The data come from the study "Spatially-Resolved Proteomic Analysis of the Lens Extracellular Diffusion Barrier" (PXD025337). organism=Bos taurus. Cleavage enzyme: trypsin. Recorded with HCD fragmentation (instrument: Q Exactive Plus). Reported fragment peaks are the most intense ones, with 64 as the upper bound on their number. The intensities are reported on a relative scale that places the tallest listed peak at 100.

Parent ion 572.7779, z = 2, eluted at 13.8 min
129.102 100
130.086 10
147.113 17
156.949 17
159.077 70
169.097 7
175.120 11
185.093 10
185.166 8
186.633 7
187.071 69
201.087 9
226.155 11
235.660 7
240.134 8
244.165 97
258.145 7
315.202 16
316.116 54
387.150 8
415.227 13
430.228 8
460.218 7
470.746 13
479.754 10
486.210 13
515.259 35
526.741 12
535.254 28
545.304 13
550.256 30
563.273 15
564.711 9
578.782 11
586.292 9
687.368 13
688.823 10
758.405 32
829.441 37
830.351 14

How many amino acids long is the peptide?
Number of residues: 11.

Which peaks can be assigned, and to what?
mz,ion
147.113,y1
244.165,y2
315.202,y3
430.228,y4
687.368,y6
758.405,y7
829.441,y8
415.227,y8^2
515.259,y10^2
187.071,b2
316.116,b3
387.150,b4
830.351,b8
129.102,y1-H2O
130.086,y1-NH3
226.155,y2-H2O
470.746,y9-H2O^2
159.077,a2
169.097,int(AP)
201.087,int(AE)
240.134,int(KE-H2O)
258.145,int(KE)

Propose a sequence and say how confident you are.
DAEAAKEDAPK (confidence 99%)

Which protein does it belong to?
Brain acid soluble protein 1 (BASP1, P80724), residues 77 to 87.

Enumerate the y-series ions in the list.
y1, y2, y3, y4, y6, y7, y8 and y10.